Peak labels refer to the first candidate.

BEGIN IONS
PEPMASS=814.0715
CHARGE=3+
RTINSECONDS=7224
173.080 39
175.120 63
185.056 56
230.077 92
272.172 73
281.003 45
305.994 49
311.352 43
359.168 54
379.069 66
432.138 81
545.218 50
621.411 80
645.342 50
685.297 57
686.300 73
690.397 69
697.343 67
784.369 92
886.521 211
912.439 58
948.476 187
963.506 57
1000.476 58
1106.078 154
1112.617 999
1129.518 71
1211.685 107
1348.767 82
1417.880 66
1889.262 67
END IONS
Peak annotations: [(175.120, "y(1) +R"), (690.397, "y(6)"), (886.521, "y(8) +PV"), (1112.617, "y(10) +PE"), (1211.685, "y(11) +V"), (1348.767, "y(12) +H"), (948.476, "y(17)^2"), (1106.078, "y(20)^2 +SDL"), (230.077, "b(2) +DN"), (432.138, "b(4) +SD"), (545.218, "b(5) +L")]
Call: DNSDLSMESIHVPEPVISIAMR
Probability: 90%
Formula: C103H170N28O36S2
Precursor mass error: +6.3 ppm
Intensity explained: 63%
Backbone bonds with an ion: 9 of 21
Organism: Mus musculus
Stretches of unproven order: D1-N2, S3-D4, S6-I10, P13-E14, P15-V16, I17-M21

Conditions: Species sampled: Mus musculus. Sample details: strain: EL4; tumor type: T cell lymphoma; extract: membrane-enriched fraction. Digestion: trypsin. Measured on Q Exactive (HCD).